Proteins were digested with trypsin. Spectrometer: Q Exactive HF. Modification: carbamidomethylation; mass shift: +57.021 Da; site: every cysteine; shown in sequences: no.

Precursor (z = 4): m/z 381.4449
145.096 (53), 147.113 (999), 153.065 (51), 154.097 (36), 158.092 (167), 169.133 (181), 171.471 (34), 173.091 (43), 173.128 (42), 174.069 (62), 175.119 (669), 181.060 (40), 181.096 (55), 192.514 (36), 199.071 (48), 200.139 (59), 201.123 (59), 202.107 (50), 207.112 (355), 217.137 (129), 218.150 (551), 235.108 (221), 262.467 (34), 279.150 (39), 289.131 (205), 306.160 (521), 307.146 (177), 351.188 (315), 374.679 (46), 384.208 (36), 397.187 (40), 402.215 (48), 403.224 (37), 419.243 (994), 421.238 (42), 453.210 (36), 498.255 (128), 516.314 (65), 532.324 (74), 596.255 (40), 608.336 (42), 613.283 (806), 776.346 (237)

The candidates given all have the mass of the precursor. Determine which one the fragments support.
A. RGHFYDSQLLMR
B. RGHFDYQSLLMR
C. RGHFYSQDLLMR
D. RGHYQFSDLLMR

B, i.e. RGHFDYQSLLMR. Looking at matched b and y ions, we get 7 for A, 9 for B, 7 for C and 5 for D.

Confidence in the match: secure
Peak assignments: y1-17 (158.092); internal SL-28 (173.128); y1 (175.119); internal SL (201.123); y2-17 (289.131); y2 (306.160); b5^2 (307.146); b3 (351.188); y3-17 (402.215); y3 (419.243); b4 (498.255); y4 (532.324); b5-17 (596.255); b5 (613.283); b6 (776.346)